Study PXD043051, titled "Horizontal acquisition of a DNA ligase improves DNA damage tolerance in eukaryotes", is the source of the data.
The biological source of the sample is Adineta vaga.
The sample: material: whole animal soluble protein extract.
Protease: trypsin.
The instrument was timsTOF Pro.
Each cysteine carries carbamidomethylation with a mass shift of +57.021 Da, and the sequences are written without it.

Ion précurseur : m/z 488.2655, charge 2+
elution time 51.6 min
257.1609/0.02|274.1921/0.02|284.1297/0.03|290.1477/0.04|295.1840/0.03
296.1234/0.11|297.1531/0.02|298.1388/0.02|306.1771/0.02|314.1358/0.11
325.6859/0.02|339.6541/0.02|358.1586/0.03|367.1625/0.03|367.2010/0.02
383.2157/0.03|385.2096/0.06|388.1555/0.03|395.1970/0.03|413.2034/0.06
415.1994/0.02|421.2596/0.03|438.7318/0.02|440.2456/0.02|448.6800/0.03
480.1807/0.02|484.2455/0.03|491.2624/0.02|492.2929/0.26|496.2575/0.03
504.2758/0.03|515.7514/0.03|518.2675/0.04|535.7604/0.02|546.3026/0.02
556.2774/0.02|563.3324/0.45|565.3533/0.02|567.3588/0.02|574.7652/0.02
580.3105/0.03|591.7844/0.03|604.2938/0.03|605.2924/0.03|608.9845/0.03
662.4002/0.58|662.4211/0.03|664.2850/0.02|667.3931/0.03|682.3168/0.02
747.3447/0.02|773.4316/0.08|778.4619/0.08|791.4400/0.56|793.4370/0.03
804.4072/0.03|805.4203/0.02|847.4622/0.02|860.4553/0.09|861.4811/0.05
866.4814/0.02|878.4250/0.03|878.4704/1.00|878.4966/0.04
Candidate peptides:
1. PSEVAAFVR - confident
Calculated monoisotopic mass: 974.5185 Da
Mass error: -2.1 ppm
Measured neutral mass: 974.516 Da
Termini: one end was not made by the enzyme
Annotated peaks: 878.4704 y8 | 662.4002 y6 | 791.4400 y7 | 563.3324 y5 | 492.2929 y4 | 314.1358 b3 | 296.1234 b3-H2O | 860.4553 y8-H2O | 773.4316 y7-H2O | 413.2034 b4 | 385.2096 a4 | 421.2596 y3 | 484.2455 b5 | 395.1970 b4-H2O | 546.3026 y5-NH3 | 274.1921 y2 | 257.1609 y2-NH3